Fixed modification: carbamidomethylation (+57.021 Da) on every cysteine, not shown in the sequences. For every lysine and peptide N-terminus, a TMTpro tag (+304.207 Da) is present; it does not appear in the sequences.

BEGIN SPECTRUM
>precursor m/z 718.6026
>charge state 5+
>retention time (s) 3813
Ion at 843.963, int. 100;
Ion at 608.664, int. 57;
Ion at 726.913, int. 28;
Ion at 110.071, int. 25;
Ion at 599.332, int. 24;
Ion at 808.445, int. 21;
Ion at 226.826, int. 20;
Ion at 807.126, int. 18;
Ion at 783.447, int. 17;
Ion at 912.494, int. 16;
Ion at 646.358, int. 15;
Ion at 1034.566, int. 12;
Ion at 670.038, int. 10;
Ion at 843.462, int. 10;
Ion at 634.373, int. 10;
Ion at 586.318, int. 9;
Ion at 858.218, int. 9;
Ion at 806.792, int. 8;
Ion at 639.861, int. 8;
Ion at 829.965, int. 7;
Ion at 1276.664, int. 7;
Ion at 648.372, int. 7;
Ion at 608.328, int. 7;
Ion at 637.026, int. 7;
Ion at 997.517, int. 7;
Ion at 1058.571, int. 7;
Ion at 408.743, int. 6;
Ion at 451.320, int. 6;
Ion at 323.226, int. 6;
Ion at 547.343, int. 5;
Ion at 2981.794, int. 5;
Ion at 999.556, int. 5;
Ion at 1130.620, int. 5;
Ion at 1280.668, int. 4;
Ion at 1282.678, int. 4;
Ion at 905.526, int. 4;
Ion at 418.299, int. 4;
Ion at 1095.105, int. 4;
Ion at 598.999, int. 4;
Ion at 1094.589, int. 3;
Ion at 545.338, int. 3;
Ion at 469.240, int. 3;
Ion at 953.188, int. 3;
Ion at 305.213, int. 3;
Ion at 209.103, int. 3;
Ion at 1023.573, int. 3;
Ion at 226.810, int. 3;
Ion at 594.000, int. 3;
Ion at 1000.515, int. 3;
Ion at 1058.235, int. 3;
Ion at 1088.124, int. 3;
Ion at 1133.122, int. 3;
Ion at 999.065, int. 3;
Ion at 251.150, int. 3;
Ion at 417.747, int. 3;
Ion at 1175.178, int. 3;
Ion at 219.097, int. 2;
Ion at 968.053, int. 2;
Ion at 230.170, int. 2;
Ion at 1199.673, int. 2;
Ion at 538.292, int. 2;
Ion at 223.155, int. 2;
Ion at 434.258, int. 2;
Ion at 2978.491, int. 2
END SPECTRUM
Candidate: ISEVTAEHAATLQAGEKKPEFTYR
Confidence: 0.90
Formula: C142[13C]21H261N35[15N]6O48
Precursor error: -0.1 ppm
Share of listed intensity explained: 16%
Bonds covered: 6 of 23
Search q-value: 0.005
Order not shown by the fragments: S2-E3, V4-A6, A9-T11, L12-R24
Labelled peaks:
| m/z | ion |
|---|---|
| 110.07 | Imm-H |
| 305.21 | cleaved tag |
| 418.30 | b1+ |
| 586.32 | b8++ |
| 634.37 | b3+ |
| 806.79 | y16+++ |
| 807.13 | y16+++ iso1 |
| 905.53 | b6+ |
| 1034.57 | b7+ |
| 1088.12 | y13++ |

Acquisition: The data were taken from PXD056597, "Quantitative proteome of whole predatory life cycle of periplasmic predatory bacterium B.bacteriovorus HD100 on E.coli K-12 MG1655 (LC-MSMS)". Sample from Bdellovibrio bacteriovorus HD100. Sample details: strain: HD100 and K-12 MG1655; material: cell pellet; genotype: wild type; medium: Ca/HEPES buffer. Protease for the digest: trypsin. Note that the instrument was Orbitrap Fusion Lumos.